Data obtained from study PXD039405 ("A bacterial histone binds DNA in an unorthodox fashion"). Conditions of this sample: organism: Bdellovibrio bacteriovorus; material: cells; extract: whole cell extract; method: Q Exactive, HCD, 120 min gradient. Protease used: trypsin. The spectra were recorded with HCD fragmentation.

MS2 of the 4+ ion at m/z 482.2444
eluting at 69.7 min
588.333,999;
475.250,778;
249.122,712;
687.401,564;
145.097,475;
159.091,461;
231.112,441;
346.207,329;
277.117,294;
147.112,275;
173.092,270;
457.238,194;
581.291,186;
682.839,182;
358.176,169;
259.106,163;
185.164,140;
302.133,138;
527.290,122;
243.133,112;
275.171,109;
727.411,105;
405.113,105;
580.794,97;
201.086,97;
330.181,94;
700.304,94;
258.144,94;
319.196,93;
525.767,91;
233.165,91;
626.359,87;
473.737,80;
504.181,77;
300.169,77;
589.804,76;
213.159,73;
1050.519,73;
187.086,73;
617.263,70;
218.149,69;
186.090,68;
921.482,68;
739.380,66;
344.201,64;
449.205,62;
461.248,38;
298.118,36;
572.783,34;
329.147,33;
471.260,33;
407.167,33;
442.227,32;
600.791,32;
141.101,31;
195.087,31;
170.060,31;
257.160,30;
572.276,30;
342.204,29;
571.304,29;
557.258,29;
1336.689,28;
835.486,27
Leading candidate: TAEFLWQEGHTVHATAK [secure, 99%]
Modified residues: none
Molecular formula: C87H128N24O26
Calculated mass: 1924.9432 Da
Precursor mass error: +2.8 ppm
Explained intensity: 31%
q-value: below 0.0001
From protein: Proline--tRNA ligase (proS, Q6MIW2)
Organism: Bdellovibrio bacteriovorus
Observed mass: 1924.948 Da
Residues whose order the peaks leave open: T1-A2, G9-H10, H13-A14
Labelled peaks: 147.11 = y1 | 218.15 = y2 | 319.20 = y3 | 527.29 = y5 | 626.36 = y6 | 727.41 = y7 | 921.48 = y9 | 461.25 = y9^2 | 1050.52 = y10 | 525.77 = y10^2 | 589.80 = y11^2 | 682.84 = y12^2 | 739.38 = y13^2 | 173.09 = b2 | 302.13 = b3 | 449.21 = b4 | 580.79 = y11-H2O^2 | 581.29 = y11-NH3^2 | 145.10 = a2 | 159.09 = imm(W)